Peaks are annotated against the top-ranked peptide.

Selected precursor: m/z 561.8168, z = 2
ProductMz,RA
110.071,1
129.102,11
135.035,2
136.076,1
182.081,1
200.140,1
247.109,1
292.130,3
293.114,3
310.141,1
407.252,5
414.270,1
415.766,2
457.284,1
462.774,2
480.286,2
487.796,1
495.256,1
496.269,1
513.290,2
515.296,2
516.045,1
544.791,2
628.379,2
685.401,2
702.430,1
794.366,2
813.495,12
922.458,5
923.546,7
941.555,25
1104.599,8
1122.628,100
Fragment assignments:
- 182.081: y1
- 310.141: y2
- 495.256: y4
- 515.296: b4
- 628.379: b5
- 685.401: b6
- 813.495: b7
- 407.252: b7(2+)
- 941.555: b8
- 292.130: y2-H2O
- 293.114: y2-NH3
- 923.546: b8-H2O
- 462.774: b8-NH3(2+)
- 1122.628: precursor
- 136.076: immonium Y
Candidate peptides: {"RKTELGKQY": "99%"}
Monoisotopic mass: 1121.6193 Da | Precursor error: -0.2 ppm | Matched intensity: 79% | Backbone bonds with an ion: 5 of 8

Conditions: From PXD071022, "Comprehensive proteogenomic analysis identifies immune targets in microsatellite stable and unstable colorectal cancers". Source organism: Homo sapiens. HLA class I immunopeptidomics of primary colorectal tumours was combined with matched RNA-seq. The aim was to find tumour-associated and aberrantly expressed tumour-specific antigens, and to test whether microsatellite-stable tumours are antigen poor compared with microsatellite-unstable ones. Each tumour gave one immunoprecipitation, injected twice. Which protease was used? None; the peptides were measured undigested. MS/MS acquired on Orbitrap Ascend.